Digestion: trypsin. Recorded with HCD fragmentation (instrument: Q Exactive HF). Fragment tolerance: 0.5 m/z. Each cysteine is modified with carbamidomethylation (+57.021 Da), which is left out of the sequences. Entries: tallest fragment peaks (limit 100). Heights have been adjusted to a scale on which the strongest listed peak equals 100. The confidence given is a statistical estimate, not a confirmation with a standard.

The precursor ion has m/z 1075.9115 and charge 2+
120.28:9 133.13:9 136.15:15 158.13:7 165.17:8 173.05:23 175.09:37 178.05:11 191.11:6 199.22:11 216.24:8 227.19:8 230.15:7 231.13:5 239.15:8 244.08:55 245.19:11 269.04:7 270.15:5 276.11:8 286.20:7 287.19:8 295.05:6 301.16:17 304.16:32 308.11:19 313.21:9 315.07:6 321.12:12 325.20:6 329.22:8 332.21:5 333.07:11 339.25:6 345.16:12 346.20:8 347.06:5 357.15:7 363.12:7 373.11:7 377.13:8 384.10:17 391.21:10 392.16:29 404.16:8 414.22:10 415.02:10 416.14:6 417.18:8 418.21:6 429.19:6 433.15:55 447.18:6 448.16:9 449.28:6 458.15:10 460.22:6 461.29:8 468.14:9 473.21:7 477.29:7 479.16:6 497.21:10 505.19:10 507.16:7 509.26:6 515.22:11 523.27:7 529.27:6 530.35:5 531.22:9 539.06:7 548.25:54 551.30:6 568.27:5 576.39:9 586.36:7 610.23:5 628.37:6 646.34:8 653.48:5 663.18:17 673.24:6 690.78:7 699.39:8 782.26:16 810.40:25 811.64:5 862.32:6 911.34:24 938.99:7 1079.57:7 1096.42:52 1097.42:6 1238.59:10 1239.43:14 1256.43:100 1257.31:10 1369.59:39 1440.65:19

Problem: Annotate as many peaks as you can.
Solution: 158.13 y1-NH3, 173.05 b2, 175.09 y1, 244.08 b3, 286.20 y2-H2O, 287.19 y2-NH3, 304.16 y2, 363.12 a4, 373.11 b4-H2O, 391.21 b4, 433.15 y3, 523.27 a5, 531.22 y4-NH3, 548.25 y4, 551.30 b5, 663.18 y5, 782.26 b7, 810.40 y6, 911.34 y7, 1096.42 y9, 1097.42 y9 M+1, 1239.43 y10-NH3, 1256.43 y10, 1257.31 y10 M+1, 1369.59 y11, 1440.65 y12

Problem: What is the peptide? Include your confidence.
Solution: DGAFCCAICGQTFDDEER
ID confidence: near certain, 99%

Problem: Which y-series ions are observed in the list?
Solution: y1, y2, y3, y4, y5, y6, y7, y9, y10, y11 and y12.